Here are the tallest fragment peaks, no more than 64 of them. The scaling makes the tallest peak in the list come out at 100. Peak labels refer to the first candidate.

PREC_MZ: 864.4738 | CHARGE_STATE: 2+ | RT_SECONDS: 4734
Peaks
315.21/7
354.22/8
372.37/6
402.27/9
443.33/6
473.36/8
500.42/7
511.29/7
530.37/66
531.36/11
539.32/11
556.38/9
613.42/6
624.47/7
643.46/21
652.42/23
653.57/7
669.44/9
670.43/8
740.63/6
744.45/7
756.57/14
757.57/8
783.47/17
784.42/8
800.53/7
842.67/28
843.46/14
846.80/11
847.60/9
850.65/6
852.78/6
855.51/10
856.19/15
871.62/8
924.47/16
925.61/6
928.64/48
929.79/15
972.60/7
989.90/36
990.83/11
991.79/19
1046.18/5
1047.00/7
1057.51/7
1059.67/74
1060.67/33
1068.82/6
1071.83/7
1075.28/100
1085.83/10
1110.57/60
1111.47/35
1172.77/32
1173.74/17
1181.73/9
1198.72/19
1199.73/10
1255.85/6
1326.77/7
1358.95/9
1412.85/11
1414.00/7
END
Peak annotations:
mz,ion
402.27,y3 +LNR
473.36,y4 +A
530.37,y5 +G
643.46,y6 +L
756.57,y7 +L
871.62,y8 +D
928.64,y9 +G
1059.67,y10 +M
1172.77,y11 +I
1358.95,y12 +W
556.38,b5
669.44,b6 +I
800.53,b7 +M
972.60,b9 +GD
1198.72,b11 +LL
1255.85,b12 +G
1326.77,b13 +A
539.32,b5-17
652.42,b6-17
783.47,b7-17
1181.73,b11-17
855.51,parent-18(2+)
531.36,y5 13C
653.57,b6-17 13C
757.57,y7 13C
784.42,b7-17 13C
929.79,y9 13C
1060.67,y10 13C
1173.74,y11 13C
1199.73,b11 13C
Top hit: LAANWIMGDLLGALNR (almost certain)
Mods: none
Chemical formula: C77H126N22O21S
Calculated mass: 1726.9189 Da
Error: +8.2 ppm
Share of listed intensity explained: 51%
Protein: Aspartyl/glutamyl-tRNA(Asn/Gln) amidotransferase subunit B (gatB, A0A1E7YM03)
Position in protein: 340-355
Organism: Acidithiobacillus caldus
Measured neutral mass: 1726.933 Da
Order not shown by the fragments: L1-N4, L14-R16

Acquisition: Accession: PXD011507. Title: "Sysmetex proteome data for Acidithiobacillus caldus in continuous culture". Organism: Acidithiobacillus caldus. Conditions of this sample: strain: DSM 8584; genome: GCF_000175575.2; setting: axenic continuous culture, 38 °C; medium: Mackintosh basal salt medium with 5 mM potassium tetrathionate, pH 2.0. Protein cleavage by trypsin. MS2 spectra: CID, acquired on LTQ Orbitrap Elite. Low-resolution MS/MS; allow 0.5 m/z on fragment masses.